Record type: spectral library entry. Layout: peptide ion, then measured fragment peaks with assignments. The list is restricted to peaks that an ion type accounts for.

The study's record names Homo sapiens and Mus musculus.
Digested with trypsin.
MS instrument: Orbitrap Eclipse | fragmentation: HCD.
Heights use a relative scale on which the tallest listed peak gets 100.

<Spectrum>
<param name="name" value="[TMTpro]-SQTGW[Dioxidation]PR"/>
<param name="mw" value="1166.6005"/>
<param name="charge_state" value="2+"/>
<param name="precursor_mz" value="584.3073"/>
<Mz>158.09 175.12 255.14 272.17 305.21 377.15 392.25 473.21 520.30 547.26 575.30 593.36 621.35 631.28 648.31 678.37 776.37 868.45 896.44</Mz>
<y>6 10 27 18 7 3 6 100 6 4 2 2 4 2 4 6 3 4 8</y>
<assignment>"y1-NH3" "y1" "y2-NH3" "y2" "whole tag" "internal TGW[Dioxidation]" "b1" "y3-NH3" "b2" "y4" "p-H2O++" "a3" "b3" "y5-NH3" "y5" "b4" "y6" "a5" "b5"</assignment>
</Spectrum>
Match probability: 90%

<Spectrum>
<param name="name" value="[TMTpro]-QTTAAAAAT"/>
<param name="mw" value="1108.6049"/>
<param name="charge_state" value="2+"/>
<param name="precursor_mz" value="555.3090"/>
<Mz>120.07 143.08 173.09 191.10 214.12 244.13 305.21 315.17 405.28 433.27 516.31 534.32 607.37 617.36 635.37 678.41 688.39 706.40 749.45 759.43 777.44 820.48 848.48 919.52</Mz>
<y>12 15 33 6 6 16 4 3 2 28 10 19 2 54 37 8 12 100 5 2 76 6 31 4</y>
<assignment>"y1" "internal AA" "y2-H2O" "y2" "internal AAA" "y3-H2O" "whole tag" "y4-H2O" "a1" "b1" "b2-H2O" "b2" "a3" "b3-H2O" "b3" "a4" "b4-H2O" "b4" "a5" "b5-H2O" "b5" "a6" "b6" "b7"</assignment>
</Spectrum>
Match probability: 99%

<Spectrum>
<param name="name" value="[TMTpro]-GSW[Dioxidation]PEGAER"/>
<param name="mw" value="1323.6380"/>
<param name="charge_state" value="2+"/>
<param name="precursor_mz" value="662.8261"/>
<Mz>158.09 175.12 199.11 227.10 258.11 284.12 287.13 304.16 305.21 355.16 358.17 362.24 375.20 415.19 432.22 449.27 484.20 561.26 639.34 640.30 641.29 649.33 658.32 667.34 859.36 950.45</Mz>
<y>4 24 3 6 2 8 4 2 2 5 2 3 2 5 26 3 4 1 3 3 8 3 100 11 31 2</y>
<assignment>"y1-NH3" "y1" "internal PE-CO" "internal PE" "internal EGA" "internal PEG" "y2-NH3" "y2" "whole tag" "internal PEGA" "y3-NH3" "b1" "y3" "y4-NH3" "y4" "b2" "internal PEGAE" "y5" "a3" "y6-H2O" "y6-NH3" "b3-H2O" "y6" "b3" "y7-NH3" "b6"</assignment>
</Spectrum>
Match probability: 90%